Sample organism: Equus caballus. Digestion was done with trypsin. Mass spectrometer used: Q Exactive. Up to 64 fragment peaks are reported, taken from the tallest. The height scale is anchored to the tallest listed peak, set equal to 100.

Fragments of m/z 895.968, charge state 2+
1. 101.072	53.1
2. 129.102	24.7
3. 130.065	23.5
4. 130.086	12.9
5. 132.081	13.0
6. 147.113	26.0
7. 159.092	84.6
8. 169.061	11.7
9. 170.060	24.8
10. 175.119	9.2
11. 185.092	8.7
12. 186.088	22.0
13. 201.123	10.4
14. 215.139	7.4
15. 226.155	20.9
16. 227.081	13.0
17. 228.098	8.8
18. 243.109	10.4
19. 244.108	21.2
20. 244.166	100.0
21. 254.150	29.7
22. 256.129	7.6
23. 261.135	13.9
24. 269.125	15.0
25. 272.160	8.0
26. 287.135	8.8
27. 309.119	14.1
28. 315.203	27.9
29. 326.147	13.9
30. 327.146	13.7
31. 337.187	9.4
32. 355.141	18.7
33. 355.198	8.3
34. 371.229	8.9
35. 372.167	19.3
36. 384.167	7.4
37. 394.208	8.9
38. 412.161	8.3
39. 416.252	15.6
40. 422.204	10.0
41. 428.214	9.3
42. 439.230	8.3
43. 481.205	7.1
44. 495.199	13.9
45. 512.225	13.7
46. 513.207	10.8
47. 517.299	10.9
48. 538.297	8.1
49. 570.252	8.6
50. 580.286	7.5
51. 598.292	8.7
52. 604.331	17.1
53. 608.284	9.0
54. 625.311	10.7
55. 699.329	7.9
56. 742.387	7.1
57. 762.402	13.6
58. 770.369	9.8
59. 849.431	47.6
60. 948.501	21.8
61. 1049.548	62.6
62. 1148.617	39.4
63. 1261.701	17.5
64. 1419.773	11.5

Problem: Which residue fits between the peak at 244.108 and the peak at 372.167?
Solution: It works out to 128.059, which fits glutamine (Q) (residue mass 128.059).

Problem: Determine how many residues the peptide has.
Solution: A total of 18 residues.

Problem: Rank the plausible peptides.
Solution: WGQGTLVTVSSASTTAPK, 99%

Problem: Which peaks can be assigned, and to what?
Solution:
244.166 → y2
159.092 → imm W
1049.548 → y11
101.072 → imm Q
849.431 → y9
1148.617 → y12
254.150 → internal-GTL-H2O
315.203 → y3
147.113 → y1
129.102 → y1-H2O
186.088 → internal-GQ
948.501 → y10
244.108 → b2
226.155 → y2-H2O
372.167 → b3
355.141 → b3-NH3
1261.701 → y13
604.331 → y6
416.252 → y4
269.125 → internal-QGT-H2O
512.225 → b5-H2O
762.402 → y8
130.086 → y1-NH3
1419.773 → y15
517.299 → y5
513.207 → b5-NH3
625.311 → b6-H2O
201.123 → internal-VT
243.109 → internal-GQG
371.229 → internal-GTLV
287.135 → internal-QGT
412.161 → b4-NH3
272.160 → internal-GTL
215.139 → internal-TL
742.387 → b7